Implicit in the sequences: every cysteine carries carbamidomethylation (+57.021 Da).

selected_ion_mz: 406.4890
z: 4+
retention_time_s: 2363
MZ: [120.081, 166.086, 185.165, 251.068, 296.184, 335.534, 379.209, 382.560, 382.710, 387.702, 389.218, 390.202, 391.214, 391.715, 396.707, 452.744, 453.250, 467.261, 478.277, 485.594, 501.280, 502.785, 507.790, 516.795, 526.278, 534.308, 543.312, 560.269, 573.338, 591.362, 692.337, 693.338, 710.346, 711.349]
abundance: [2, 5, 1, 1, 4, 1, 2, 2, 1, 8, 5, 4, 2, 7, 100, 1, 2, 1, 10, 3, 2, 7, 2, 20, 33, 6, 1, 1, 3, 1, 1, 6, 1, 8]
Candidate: LEKNIHPTVIVRGF
Estimated confidence: 0.90
Modifications: none
Calculated mass: 1621.9304 Da
Mass error: -2.2 ppm
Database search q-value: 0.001
Species: Chlamydomonas reinhardtii
Measured neutral mass: 1621.927 Da
Order not fixed by the main ion series: L1-T8, R12-G13
Ion assignments:
* 120.081 = imm. F
* 166.086 = y1
* 296.184 = y5^2
* 379.209 = y3
* 382.560 = b10^3
* 467.261 = b8^2
* 478.277 = y4
* 507.790 = b9-H2O^2
* 516.795 = b9^2
* 573.338 = b10^2
* 591.362 = y5

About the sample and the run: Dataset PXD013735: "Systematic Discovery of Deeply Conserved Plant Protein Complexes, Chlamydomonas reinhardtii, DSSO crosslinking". Organism: Chlamydomonas reinhardtii. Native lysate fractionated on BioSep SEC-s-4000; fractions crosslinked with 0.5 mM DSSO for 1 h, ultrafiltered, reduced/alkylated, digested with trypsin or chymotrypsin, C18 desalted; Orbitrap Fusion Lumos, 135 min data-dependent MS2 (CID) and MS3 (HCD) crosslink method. Recorded for this sample: run type: fraction series; strain: UTEX 90; material: whole-cell native extract; treatment: DSSO crosslinking (0.5 mM, 1 hour); extract: size exclusion chromatography fraction of native extract; fraction: SEC fraction 6. The digest was prepared with chymotrypsin. Setup: Orbitrap Fusion Lumos, CID.